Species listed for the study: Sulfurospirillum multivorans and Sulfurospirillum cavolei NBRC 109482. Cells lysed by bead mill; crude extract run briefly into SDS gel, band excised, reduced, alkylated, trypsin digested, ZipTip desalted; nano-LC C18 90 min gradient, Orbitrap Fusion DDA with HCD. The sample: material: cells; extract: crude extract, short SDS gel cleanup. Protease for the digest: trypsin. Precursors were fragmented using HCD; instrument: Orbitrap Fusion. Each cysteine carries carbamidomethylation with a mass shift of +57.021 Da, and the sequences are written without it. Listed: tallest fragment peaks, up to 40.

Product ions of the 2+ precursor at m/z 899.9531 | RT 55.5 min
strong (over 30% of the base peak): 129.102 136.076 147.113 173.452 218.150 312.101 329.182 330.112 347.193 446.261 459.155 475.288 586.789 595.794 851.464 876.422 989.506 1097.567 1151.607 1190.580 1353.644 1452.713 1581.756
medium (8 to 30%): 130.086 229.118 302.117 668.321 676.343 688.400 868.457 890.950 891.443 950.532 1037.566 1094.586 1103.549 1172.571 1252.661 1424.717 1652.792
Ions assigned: 147.11: y1, 218.15: y2, 347.19: y3, 446.26: y4, 676.34: b6, 876.42: b8, 989.51: b9, 1103.55: b10, 1190.58: b11, 595.79: b11²⁺, 1353.64: b12, 1452.71: b13, 1581.76: b14, 1652.79: b15, 129.10: y1-H2O, 130.09: y1-NH3, 329.18: y3-H2O, 1172.57: b11-H2O, 586.79: b11-H2O²⁺, 668.32: b12-H2O²⁺, 1424.72: a13, 890.95: prec-H2O²⁺, 891.44: prec-NH3²⁺, 229.12: int. VE, 136.08: immonium Y
Hits: {"SVGRFEAELNSYVEAK": 0.99}
Modified residues: none
Precursor mass error: +1.1 ppm
Bond coverage: 9 of 15